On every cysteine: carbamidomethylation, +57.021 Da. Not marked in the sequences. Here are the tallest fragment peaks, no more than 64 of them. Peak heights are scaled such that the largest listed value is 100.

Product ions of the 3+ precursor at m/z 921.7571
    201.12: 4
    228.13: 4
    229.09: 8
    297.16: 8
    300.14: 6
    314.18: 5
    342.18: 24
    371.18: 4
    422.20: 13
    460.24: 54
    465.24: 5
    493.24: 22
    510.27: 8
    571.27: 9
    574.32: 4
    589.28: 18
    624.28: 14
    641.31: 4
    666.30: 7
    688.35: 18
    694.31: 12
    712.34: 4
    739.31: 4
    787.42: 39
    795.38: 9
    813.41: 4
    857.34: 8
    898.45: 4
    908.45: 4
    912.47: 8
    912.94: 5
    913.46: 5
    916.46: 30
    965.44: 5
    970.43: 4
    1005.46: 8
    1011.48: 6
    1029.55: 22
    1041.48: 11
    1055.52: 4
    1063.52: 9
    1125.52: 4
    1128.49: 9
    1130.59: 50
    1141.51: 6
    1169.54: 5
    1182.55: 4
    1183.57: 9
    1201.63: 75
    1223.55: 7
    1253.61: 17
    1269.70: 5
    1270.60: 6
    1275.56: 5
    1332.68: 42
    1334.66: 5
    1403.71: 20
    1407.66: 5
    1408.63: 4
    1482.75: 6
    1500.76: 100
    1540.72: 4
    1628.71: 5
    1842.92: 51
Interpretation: ACHEQLSVSEITNACFEPANQMVK
P(correct): 0.90
Error: +1.2 ppm; Intensity explained: 12%; Bond coverage: 7 of 23; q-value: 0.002; Protein's organism: Danio rerio; Precursor neutral mass: 2762.249 Da; Order taken from the database: A1-L6, S7-E10, I11-T12, N13-A14, P18-K24
Marked peaks: y7 (787.42) | y8 (916.46) | y9 (1063.52) | y10 (1223.55) | y12 (1408.63) | b6 (739.31) | b10 (1141.51) | b14 (1540.72) | y8-18 (898.45)

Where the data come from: Derived from Danio rerio. Sample details: material: regenerating mandible tissue. Proteolytic enzyme: trypsin. The mass spectrometer used for acquisition was Q Exactive HF. Peaks come from MaxQuant's processed lists, in which most multiply charged fragments are given as 1+.